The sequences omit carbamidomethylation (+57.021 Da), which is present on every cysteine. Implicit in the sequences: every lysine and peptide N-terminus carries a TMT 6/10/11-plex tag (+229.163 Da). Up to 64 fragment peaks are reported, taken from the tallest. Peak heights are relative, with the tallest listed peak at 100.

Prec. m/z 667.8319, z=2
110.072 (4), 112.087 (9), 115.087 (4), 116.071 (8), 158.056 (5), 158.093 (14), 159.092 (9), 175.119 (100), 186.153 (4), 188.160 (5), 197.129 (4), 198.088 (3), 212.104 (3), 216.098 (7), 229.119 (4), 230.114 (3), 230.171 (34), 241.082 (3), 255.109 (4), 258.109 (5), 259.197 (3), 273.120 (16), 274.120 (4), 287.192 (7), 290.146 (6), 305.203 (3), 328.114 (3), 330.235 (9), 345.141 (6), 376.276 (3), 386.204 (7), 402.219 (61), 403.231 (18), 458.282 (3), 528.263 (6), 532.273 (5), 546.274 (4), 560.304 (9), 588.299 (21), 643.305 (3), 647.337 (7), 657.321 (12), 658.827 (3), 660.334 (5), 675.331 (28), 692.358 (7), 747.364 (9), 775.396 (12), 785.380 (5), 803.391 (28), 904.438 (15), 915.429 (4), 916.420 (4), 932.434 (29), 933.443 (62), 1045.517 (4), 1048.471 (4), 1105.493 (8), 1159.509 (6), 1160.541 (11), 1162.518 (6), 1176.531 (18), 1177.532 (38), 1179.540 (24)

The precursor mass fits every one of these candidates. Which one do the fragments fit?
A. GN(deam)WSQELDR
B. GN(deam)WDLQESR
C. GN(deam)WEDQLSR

Option A: GN(deam)WSQELDR. Matching b and y ions: 16 for A, 8 for B and 8 for C.

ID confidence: very high
Annotated peaks: 175.119 [y1]; 933.443 [y7]; 402.219 [b2]; 230.171 [cleaved tag]; 932.434 [b6]; 803.391 [b5]; 675.331 [b4]; 588.299 [b3]; 403.231 [y3]; 273.120 [y2-17]; 904.438 [a6]; 158.093 [y1-17]; 775.396 [a5]; 657.321 [b4-18]; 1160.541 [b8]; 159.092 [immonium W]; 560.304 [a3]; 112.087 [immonium R-17]; 747.364 [y6]; 216.098 [int SQ]; 647.337 [a4]; 287.192 [b1]; 386.204 [y3-17]; 345.141 [int SQE]; 290.146 [y2]; 258.109 [int QE]; 660.334 [y5]; 532.273 [y4]; 785.380 [b5-18]; 1048.471 [y8]; 229.119 [int LD]; 916.420 [y7-17]; 1045.517 [b7]; 274.120 [int WS]; 259.197 [a1]; 230.114 [int QE-28]; 198.088 [int SQ-18]; 658.827 [parent-18(2+)]; 643.305 [y5-17]